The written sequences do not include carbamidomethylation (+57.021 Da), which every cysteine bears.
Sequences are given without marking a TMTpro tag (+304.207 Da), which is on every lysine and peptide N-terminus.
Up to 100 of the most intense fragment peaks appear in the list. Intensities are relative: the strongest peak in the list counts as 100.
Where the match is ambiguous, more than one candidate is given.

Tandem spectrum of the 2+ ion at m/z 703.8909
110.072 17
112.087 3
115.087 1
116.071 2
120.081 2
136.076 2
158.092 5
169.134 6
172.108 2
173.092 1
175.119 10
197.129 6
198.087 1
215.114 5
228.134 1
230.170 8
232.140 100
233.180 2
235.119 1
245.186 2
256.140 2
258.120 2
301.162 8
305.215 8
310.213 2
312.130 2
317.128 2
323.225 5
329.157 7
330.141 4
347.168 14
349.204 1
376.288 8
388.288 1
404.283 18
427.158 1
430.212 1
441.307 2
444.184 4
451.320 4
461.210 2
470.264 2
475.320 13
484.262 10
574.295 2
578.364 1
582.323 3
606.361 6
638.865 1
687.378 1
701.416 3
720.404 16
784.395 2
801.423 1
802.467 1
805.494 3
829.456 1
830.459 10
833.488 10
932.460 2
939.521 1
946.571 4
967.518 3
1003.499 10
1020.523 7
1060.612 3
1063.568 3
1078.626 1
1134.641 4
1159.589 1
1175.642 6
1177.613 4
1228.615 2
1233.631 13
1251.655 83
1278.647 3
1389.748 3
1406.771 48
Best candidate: VAMNILNN[Deamidated]GR
Match confidence: 99%
Mods: deamidation on N8 | Elemental formula: C53[13C]7H104N16[15N]2O18S | Calculated monoisotopic mass: 1405.7672 Da | Precursor mass error: +0.0 ppm | Share of listed intensity explained: 57% | Order not shown by the fragments: none
Annotation: 175.12: y1+ | 232.14: y2+ | 347.17: y3+ | 461.21: y4+ | 574.30: y5+ | 687.38: y6+ | 801.42: y7+ | 932.46: y8+ | 1003.50: y9+ | 404.28: b1+ | 475.32: b2+ | 606.36: b3+ | 720.40: b4+ | 833.49: b5+ | 946.57: b6+ | 1060.61: b7+ | 1175.64: b8+ | 158.09: y1-NH3+ | 215.11: y2-NH3+ | 329.16: y3-H2O+ | 330.14: y3-NH3+ | 444.18: y4-NH3+ | 784.40: y7-NH3+ | 376.29: a1+ | 578.36: a3+ | 805.49: a5+ | 1406.77: prec+ | 228.13: internal NI | 317.13: internal AMN | 430.21: internal AMNI | 112.09: R-NH3 immonium | 305.22: whole tag

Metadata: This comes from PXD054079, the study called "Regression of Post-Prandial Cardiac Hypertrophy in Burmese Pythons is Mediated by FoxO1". In terms of species, the sample is from Python bivittatus. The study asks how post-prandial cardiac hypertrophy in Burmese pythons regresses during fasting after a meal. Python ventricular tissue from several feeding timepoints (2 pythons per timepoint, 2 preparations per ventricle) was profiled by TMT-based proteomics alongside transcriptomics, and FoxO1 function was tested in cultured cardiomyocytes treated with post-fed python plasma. Sample details: material: heart ventricle tissue; mixed: pooled feeding timepoints (TMT multiplex). Enzymatic digestion was performed using trypsin. MS/MS acquired on Q Exactive HF-X. Note that fragments of known charge are reported as if singly charged.